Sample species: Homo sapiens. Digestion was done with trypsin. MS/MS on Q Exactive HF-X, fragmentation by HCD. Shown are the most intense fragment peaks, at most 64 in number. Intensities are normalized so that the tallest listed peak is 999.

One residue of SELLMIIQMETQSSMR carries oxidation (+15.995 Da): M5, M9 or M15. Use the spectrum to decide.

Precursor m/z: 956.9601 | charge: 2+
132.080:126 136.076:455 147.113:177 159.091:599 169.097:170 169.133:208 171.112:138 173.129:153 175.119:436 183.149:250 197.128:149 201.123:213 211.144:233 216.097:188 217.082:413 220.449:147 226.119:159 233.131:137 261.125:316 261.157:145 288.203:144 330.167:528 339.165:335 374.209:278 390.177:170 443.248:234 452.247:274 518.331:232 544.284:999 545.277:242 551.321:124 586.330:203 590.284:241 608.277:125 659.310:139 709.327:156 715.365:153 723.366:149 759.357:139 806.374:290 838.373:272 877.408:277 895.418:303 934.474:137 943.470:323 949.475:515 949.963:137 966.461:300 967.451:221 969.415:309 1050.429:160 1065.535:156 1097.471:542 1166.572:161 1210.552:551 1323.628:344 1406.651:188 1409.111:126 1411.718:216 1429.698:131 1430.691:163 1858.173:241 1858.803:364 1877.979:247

Answer: M5 (SELLM(ox)IIQMETQSSMR). Modification at M5 explains y9 at 1097.471, y10 at 1210.552 and y11 at 1323.628; modification at M9 does not. Placement on M5 fits y9 at 1097.471, y10 at 1210.552 and y11 at 1323.628; placement on M15 does not.

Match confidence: confident, 99%
Fragment assignments:
- 1210.552: y10
- 1097.471: y9
- 330.167: b3
- 175.119: y1
- 217.082: b2
- 1323.628: y11
- 969.415: y8
- 374.209: int LLM(ox)
- 838.373: y7
- 590.284: b5
- 443.248: b4
- 709.327: y6
- 608.277: y5